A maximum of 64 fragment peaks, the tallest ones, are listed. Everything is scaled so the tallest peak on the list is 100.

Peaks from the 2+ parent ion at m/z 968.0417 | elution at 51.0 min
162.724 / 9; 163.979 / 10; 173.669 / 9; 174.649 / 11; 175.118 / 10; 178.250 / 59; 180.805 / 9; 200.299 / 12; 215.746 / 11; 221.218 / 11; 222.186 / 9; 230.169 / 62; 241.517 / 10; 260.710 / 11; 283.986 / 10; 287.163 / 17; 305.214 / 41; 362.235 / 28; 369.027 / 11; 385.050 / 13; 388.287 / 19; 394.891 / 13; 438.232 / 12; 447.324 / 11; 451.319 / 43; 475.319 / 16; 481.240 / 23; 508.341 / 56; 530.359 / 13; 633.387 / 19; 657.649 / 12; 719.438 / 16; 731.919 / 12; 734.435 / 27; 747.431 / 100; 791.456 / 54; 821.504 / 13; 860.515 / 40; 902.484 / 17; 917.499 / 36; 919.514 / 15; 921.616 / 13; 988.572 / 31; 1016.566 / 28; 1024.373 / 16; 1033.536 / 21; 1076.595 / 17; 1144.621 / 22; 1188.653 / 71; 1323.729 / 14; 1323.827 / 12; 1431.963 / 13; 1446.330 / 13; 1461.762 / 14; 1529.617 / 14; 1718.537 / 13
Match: [TMTpro]-GLTGNP[Oxidation]GVQGPEGK[TMTpro]
Estimated confidence: 75%
Other possibilities: anything else (prob. 25%)
Observed mass: 1934.069 Da
Labelled peaks:
m/z 305.214: cleaved tag
m/z 362.235: b1
m/z 447.324: a2
m/z 451.319: y1
m/z 475.319: b2
m/z 508.341: y2
m/z 633.387: b4
m/z 719.438: a5
m/z 734.435: y4
m/z 747.431: b5
m/z 791.456: y5
m/z 902.484: y6-NH3
m/z 917.499: b7
m/z 919.514: y6
m/z 988.572: a8
m/z 1016.566: b8
m/z 1144.621: b9
m/z 1188.653: y9

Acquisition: Organism of origin: Homo sapiens. Experimental condition: strain: IMR-90; material: lung fibroblast culture supernatant (secretome); method: TMT multiplexed, Orbitrap Fusion Lumos; extract: tryptic peptides. The protease here was trypsin.